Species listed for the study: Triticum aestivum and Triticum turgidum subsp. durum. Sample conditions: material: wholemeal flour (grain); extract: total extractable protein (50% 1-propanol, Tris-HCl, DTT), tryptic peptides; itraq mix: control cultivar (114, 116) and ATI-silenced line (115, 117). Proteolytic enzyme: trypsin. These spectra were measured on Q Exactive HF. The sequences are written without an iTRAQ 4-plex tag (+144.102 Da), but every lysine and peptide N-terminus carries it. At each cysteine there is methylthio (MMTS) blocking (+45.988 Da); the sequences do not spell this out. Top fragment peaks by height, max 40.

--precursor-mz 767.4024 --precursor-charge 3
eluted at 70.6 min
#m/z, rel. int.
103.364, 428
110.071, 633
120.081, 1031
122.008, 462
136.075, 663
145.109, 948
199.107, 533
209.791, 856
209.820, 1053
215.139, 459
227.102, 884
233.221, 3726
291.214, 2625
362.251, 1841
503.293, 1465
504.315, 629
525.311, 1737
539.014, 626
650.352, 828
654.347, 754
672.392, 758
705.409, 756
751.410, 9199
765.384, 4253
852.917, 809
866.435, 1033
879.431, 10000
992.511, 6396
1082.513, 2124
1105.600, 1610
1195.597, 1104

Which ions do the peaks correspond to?
y1	291.214
y2	362.251
y3	525.311
y4	654.347
y5	751.410
y6	866.435
y8	1082.513
y9	1195.597
b4	503.293
b5	650.352
b6	765.384
b7	879.431
b8	992.511
b9	1105.600
internal PE-CO	199.107
internal TL	215.139
internal PE	227.102
imm. F	120.081
imm. Y	136.075
tag ion	145.109

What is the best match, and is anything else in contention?
SGTLFDNILITDDPEYAK
Confidence: firm
Alternative assignments: none found